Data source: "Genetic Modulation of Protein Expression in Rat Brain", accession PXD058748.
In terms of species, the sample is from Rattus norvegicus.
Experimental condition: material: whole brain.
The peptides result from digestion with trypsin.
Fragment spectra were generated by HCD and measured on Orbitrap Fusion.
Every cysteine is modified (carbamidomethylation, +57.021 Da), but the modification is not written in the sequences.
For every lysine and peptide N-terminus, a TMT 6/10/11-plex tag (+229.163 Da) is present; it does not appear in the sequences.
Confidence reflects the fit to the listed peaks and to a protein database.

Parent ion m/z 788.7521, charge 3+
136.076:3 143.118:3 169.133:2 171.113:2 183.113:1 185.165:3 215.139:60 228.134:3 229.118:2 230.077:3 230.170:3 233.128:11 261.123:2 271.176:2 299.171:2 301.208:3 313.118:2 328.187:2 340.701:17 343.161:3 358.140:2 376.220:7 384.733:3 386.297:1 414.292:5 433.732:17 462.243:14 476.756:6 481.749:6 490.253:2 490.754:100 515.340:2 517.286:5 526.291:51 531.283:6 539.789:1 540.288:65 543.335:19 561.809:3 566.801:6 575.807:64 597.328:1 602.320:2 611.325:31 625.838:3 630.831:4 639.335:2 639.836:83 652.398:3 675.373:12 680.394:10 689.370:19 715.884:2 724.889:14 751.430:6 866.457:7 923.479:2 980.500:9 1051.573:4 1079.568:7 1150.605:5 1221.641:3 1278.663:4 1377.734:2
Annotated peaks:
215.139: y2 +PV
301.208: b1 +A
414.292: b2 +I
543.335: b3 +E
680.394: b4 +H
340.701: b4++
751.430: b5 +A
376.220: b5++
866.457: b6 +D
433.732: b6++
923.479: b7 +G
462.243: b7++
980.500: b8 +G
490.754: b8++
1079.568: b9 +V
540.288: b9++
1150.605: b10 +A
575.807: b10++
1221.641: b11 +A
611.325: b11++
1278.663: b12 +G
639.836: b12++
1377.734: b13 +V
689.370: b13++
724.889: b14++ +A
481.749: b8-H2O++
531.283: b9-H2O++
566.801: b10-H2O++
602.320: b11-H2O++
630.831: b12-H2O++
715.884: b14-H2O++
386.297: a2
515.340: a3
652.398: a4
1051.573: a9
143.118: int VA-CO
171.113: int VA
228.134: int GVA
229.118: int LD
230.077: int DN
233.128: int PY-CO
261.123: int PY
299.171: int GVAA
328.187: int VLD
343.161: int LDN
136.076: imm. Y
230.170: intact tag
Peptide: AIEHADGGVAAGVAVLDNPYPV
Est. probability: 99%
Modifications: only the fixed ones; Calculated monoisotopic mass: 2363.2324 Da; Matched intensity: 86%; Backbone bonds with an ion: 15 of 21; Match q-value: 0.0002; Source protein: Glutathione synthetase (Gss, P46413); Protein positions: 453-474